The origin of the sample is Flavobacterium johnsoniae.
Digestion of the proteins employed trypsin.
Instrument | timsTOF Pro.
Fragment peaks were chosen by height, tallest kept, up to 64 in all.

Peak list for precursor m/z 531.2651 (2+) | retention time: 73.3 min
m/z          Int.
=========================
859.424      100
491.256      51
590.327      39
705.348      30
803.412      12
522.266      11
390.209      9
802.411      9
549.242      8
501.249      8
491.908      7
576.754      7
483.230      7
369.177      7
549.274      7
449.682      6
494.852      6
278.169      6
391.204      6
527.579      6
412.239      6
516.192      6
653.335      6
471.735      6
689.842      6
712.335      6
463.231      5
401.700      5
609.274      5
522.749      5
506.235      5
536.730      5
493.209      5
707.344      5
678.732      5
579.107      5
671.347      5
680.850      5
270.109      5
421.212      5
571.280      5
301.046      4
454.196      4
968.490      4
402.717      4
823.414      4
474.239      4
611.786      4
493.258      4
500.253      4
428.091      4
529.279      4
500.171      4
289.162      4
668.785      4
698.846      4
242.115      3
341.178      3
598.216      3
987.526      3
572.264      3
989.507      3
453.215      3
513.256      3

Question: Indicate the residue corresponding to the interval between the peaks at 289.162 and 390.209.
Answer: The gap amounts to 101.047; the matching residue is threonine (T) at residue mass 101.048.

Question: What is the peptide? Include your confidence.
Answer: TTGPDVTTGGR (99%)

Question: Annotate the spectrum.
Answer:
- 289.162: y3
- 390.209: y4
- 491.256: y5
- 590.327: y6
- 705.348: y7
- 802.411: y8
- 401.700: y8^2
- 859.424: y9
- 571.280: b6
- 474.239: y5-NH3
- 421.212: y9-H2O^2
- 471.735: y10-H2O^2
- 242.115: b3-H2O
- 454.196: b5-H2O
- 522.266: p-H2O^2
- 522.749: p-NH3^2
- 270.109: int GPD
- 369.177: int GPDV

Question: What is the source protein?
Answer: Starch-binding associating with outer membrane (SAMN05444388_102377, A0A1M5J402), residues 384 to 394; the same sequence is also encoded elsewhere (other genes: 1).

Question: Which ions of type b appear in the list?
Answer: b6.

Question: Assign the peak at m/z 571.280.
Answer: m/z 571.280 is identified as b6, representing the first 6 residues (TTGPDV), charge 1+.

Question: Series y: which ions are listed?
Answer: y3, y4, y5, y6, y7, y8 and y9.